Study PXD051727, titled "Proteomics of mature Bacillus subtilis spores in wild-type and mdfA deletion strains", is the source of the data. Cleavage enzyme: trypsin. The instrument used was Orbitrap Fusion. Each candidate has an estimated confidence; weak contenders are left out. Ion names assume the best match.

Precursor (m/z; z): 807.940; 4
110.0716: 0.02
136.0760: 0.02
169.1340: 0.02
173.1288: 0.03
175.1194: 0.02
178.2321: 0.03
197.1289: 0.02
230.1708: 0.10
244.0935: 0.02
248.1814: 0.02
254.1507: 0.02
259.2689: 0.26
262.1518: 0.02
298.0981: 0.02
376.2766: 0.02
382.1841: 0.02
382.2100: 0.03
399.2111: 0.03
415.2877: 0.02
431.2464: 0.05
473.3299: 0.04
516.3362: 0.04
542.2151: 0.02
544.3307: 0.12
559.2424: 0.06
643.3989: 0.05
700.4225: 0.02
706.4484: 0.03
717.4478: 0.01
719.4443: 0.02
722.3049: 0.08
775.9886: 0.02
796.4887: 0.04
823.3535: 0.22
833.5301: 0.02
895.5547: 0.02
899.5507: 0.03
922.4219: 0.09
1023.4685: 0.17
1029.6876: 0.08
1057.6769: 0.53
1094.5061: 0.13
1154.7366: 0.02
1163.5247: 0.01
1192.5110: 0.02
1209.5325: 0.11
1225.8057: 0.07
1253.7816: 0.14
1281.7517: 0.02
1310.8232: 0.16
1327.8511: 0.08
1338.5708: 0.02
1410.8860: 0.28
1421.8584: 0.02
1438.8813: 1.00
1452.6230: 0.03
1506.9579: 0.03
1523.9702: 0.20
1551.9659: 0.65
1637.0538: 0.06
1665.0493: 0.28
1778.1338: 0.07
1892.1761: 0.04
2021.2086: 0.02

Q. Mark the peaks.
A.
175.1194  y1 +R
262.1518  y2 +S
399.2111  y3 +H
559.2424  y4 +C[Carbamidomethyl]
722.3049  y5 +Y
823.3535  y6 +T
922.4219  y7 +V
1023.4685  y8 +T
1094.5061  y9 +A
431.2464  b2 +[TMT6plex]-SN
544.3307  b3 +I
643.3989  b4 +V
700.4225  b5 +G
1057.6769  b6 +K[TMT6plex]
1154.7366  b7 +P
1310.8232  b9 +VG
1438.8813  b10 +Q
1551.9659  b11 +L
1665.0493  b12 +L
1778.1338  b13 +L
1892.1761  b14 +N
2021.2086  b15 +E
382.1841  y3-NH3
542.2151  y4-NH3
1421.8584  b10-NH3
516.3362  a3
1029.6876  a6
1410.8860  a10
1523.9702  a11
1637.0538  a12
169.1340  internal PV-CO
197.1289  internal PV
244.0935  internal NE
254.1507  internal PVG
298.0981  internal C[Carbamidomethyl]H
382.2100  internal PVGQ
415.2877  internal GK[TMT6plex]
110.0716  H immonium
136.0760  Y immonium
230.1708  tag ion

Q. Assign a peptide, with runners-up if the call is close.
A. [TMT6plex]-SNIVGK[TMT6plex]PVGQLLLNENATVTYC[Carbamidomethyl]HSR
Conf.: 90%

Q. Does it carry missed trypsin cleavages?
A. Missed cleavages: none.

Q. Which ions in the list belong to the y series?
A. y1, y2, y3, y4, y5, y6, y7, y8 and y9.